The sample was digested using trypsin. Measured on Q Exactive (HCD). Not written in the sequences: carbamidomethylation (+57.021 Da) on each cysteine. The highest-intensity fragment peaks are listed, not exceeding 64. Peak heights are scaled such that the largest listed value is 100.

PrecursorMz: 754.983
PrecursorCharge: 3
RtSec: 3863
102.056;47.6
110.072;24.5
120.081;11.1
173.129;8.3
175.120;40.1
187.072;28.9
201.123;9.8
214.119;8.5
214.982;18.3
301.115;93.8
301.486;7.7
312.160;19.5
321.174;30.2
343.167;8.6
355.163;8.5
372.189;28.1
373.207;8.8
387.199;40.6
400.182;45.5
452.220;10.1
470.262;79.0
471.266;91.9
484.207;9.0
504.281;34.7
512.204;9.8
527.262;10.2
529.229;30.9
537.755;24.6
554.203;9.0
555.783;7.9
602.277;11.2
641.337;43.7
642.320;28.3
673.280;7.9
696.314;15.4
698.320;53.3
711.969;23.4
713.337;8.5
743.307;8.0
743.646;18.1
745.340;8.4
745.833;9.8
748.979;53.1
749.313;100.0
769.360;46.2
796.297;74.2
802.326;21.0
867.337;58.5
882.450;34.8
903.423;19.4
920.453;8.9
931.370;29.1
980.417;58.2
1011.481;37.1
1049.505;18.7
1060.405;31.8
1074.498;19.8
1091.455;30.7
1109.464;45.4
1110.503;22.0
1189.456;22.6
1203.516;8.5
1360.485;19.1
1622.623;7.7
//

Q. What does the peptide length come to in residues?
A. Its length is 18 residues.

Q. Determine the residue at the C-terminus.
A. R = arginine.

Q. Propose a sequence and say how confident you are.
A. EREEEEEEEGNFN(deam)HSLER - secure, 98%

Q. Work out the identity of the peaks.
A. 102.056 -> a1+, 110.072 -> imm. H, 120.081 -> imm. F, 175.120 -> y1+, 301.115 -> int(EGN), 321.174 -> y5++, 387.199 -> a3+, 452.220 -> y7++, 504.281 -> y4+, 537.755 -> y9++, 602.277 -> y10++, 641.337 -> y5+, 673.280 -> b5+, 711.969 -> y17+++, 748.979 -> prec-H2O+++, 749.313 -> prec-NH3+++, 802.326 -> b6+, 903.423 -> y7+, 931.370 -> b7+, 1060.405 -> b8+, 1074.498 -> y9+, 1189.456 -> b9+, 1622.623 -> b13+